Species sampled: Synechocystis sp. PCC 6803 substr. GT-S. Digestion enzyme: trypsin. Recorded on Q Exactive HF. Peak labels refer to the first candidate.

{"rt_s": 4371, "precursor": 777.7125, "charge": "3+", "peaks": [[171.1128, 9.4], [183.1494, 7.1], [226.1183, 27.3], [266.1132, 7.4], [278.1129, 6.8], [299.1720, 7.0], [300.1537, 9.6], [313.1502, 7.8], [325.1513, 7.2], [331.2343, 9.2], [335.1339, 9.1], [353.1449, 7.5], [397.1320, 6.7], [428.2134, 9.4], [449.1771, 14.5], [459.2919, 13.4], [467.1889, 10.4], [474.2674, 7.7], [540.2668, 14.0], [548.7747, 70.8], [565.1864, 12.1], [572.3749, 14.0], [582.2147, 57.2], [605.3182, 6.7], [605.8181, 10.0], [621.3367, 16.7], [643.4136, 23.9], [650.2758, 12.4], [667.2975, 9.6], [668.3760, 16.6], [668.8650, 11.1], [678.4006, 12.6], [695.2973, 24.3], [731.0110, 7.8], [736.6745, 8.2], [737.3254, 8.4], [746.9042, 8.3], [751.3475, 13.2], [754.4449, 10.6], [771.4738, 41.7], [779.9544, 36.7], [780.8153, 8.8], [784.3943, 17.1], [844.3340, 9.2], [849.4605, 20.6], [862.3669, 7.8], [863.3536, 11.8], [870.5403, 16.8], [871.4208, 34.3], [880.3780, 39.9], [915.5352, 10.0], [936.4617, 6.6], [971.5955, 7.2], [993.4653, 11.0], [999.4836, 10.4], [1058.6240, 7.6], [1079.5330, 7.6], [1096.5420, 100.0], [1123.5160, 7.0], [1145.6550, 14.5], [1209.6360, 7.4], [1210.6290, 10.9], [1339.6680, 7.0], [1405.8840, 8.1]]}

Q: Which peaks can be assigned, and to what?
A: 474.2674 (y5+), 621.3367 (y6+ +F), 784.3943 (y7+ +Y), 871.4208 (y8+ +S), 999.4836 (y9+ +Q), 1096.5420 (y10+ +P), 548.7747 (y10++), 1209.6360 (y11+ +L), 605.3182 (y11++), 266.1132 (b3+ +(pyro)-QGP), 353.1449 (b4+ +S), 467.1889 (b5+ +N), 582.2147 (b6+ +D), 695.2973 (b7+ +I), 880.3780 (b9+ +QG), 993.4653 (b10+ +L), 540.2668 (y10-NH3++), 335.1339 (b4-H2O+), 449.1771 (b5-H2O+), 565.1864 (b6-NH3+), 862.3669 (b9-H2O+), 863.3536 (b9-NH3+), 325.1513 (a4+), 171.1128 (internal-GL), 226.1183 (internal-PQ), 299.1720 (internal-IQG), 300.1537 (internal-GLE), 313.1502 (internal-PQS), 428.2134 (internal-QGLE), 737.3254 (internal-PQSYFN), 605.8181 (y11++ iso1), 1210.6290 (y11+ iso1)

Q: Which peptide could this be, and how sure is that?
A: (pyro)-QGPSNDIQGLELPQSYFNAAAK - very strong

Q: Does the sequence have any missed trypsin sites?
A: No, none.

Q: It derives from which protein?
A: Phycobiliprotein ApcE (apcE, Q55544), residues 242 to 263.